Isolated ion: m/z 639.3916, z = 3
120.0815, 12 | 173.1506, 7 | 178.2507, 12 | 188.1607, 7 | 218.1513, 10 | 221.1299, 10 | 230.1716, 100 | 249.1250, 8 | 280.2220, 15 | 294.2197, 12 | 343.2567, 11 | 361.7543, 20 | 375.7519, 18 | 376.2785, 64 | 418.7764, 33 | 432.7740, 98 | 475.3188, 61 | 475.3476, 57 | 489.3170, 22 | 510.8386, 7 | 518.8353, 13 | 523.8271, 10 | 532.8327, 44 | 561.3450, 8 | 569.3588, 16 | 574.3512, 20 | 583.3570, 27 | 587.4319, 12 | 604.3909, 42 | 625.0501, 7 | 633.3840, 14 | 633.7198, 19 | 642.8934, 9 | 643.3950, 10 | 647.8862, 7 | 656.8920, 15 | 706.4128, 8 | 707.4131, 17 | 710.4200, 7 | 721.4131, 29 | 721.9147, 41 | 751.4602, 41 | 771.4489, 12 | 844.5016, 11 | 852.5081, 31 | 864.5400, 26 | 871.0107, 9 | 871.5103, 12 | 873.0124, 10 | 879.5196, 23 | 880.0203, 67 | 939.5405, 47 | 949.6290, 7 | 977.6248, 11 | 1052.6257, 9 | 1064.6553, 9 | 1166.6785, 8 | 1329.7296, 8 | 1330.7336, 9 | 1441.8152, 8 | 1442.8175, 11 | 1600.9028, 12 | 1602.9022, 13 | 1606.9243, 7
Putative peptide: (tmt)-K(tmt)YNISTFEVK(tmt), probability 0.99
Formula: C81[13C]12H149N16[15N]3O23
Precursor mass error: +7.4 ppm
Bond coverage: 9 of 9
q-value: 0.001
Source protein: HAD superfamily hydrolase-like protein (Dhaf_4177, B8FTU3)
Protein positions: 323-332
Organism: Desulfitobacterium hafniense
Residues whose order the peaks leave open: none
Fragment assignments:
mz,ion
230.17,cleaved tag
432.77,b_3^2
376.28,y_1
475.35,y_2
939.54,y_6
532.83,b_5^2
604.39,y_3
751.46,y_4
721.91,b_8^2 M+1
852.51,y_5
721.41,b_8^2
583.36,b_6^2
864.54,b_3
489.32,b_4^2
574.35,b_6-H2O^2
633.72,prec-NH3^3
375.75,b_2^2
656.89,b_7^2
633.38,prec-H2O^3
120.08,immonium F
294.22,b_1^2
587.43,b_1
977.62,b_4
1442.82,b_8 M+1
523.83,b_5-H2O^2
221.13,internal-TF-CO
1052.63,y_7
1064.66,b_5
1330.73,y_9 M+1
1329.73,y_9
1441.82,b_8
1166.68,y_8
249.13,internal-TF
949.63,a_4
647.89,b_7-H2O^2

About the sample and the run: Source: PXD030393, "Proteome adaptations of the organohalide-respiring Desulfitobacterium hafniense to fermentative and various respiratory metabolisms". The sample derives from Desulfitobacterium hafniense DCB-2. The sample: strain: DCB-2; material: cells; extract: OFF-Gel peptide fraction; fraction: 11. Proteins were digested with trypsin. Acquisition details: instrument Orbitrap Fusion Lumos, fragmentation HCD.